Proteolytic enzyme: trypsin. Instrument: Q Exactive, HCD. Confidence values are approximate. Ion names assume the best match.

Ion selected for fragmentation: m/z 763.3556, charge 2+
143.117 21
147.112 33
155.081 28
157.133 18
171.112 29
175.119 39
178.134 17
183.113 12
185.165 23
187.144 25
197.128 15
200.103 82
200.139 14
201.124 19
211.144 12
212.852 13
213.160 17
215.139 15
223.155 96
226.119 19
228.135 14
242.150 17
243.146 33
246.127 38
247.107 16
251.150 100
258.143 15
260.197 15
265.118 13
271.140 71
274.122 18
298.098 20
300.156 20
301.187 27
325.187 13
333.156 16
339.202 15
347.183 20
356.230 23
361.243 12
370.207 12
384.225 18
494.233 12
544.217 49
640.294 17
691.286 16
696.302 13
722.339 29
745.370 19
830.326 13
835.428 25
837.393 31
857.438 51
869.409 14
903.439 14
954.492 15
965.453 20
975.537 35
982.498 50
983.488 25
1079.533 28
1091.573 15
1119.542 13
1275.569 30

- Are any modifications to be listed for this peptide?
  Yes, the peptide carries carbamidomethylation on C10.

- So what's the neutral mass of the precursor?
  A neutral mass of 1524.697 Da follows from (m/z − 1.00728) × 2.

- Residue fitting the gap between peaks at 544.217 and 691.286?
  gap=147.069; residue=phenylalanine (F); residue mass=147.068

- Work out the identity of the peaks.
  y4 544.217, y5 +F 691.286, y10 1275.569, b2 +HL 251.150, b4 +NE 494.233, b6 +ID 722.339, b7 +L 835.428, b8 +F 982.498, b9 +H 1119.542, b10^2 +C[+57.0215] 640.294, b3-H2O 347.183, a2 223.155

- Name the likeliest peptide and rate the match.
  HLNEIDLFHC[+57.0215]ID, probability 0.99

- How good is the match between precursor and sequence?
  The computed m/z is 763.3588; the error is therefore -4.2 ppm.

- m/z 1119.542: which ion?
  m/z 1119.542 = b9; the first 9 residues (HLNEIDLFH), charge 1+.

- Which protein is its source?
  Prostaglandin E synthase 3 (Ptges3, P83868), residues 49 to 60 (other genes whose proteins hold it: 1).

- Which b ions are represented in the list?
  b2, b4, b6, b7, b8, b9 and b10.